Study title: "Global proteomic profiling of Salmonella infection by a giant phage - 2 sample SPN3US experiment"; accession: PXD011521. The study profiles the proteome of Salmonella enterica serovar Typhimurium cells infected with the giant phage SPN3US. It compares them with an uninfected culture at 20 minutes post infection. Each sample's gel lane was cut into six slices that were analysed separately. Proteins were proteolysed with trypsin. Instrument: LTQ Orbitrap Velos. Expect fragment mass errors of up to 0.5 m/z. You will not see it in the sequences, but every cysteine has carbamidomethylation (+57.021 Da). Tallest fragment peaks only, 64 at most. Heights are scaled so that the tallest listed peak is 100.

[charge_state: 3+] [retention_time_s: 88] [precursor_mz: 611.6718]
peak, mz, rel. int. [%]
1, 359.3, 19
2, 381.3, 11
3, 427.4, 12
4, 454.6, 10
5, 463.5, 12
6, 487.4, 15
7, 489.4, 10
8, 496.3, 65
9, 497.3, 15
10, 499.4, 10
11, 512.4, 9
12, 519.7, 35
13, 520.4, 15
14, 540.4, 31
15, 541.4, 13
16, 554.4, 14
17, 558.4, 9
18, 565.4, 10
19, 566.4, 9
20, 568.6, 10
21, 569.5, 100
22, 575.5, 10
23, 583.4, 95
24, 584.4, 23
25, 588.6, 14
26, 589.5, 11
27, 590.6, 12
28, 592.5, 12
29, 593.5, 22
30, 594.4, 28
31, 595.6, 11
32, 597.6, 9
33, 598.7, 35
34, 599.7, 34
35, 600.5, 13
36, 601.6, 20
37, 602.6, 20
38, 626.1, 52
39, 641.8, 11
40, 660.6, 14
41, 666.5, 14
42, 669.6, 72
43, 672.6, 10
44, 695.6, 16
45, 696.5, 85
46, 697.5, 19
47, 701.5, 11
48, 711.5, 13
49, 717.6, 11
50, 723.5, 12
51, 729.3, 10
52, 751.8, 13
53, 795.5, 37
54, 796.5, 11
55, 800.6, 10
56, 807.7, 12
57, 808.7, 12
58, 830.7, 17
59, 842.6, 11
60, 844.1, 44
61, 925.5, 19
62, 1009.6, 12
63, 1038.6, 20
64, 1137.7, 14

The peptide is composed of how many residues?
It has 18 residues.

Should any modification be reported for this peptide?
None.

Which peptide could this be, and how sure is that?
INQALGSIGALVLSDYAK
Estimated confidence: 0.99

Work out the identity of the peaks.
381.3 is y_3, 463.5 is b_10²⁺, 496.3 is y_4, 497.3 is y_4+i, 512.4 is a_5, 519.7 is b_11²⁺, 540.4 is b_5, 541.4 is b_5+i, 565.4 is y_5-H2O, 569.5 is b_12²⁺, 575.5 is y_11²⁺, 583.4 is y_5, 584.4 is y_5+i, 626.1 is b_13²⁺, 660.6 is b_14-H2O²⁺, 666.5 is b_7-H2O, 669.6 is b_14²⁺, 696.5 is y_6, 697.5 is y_6+i, 795.5 is y_7, 796.5 is y_7+i, 808.7 is b_16²⁺, 844.1 is b_17²⁺, 925.5 is b_10, 1038.6 is b_11, 1137.7 is b_12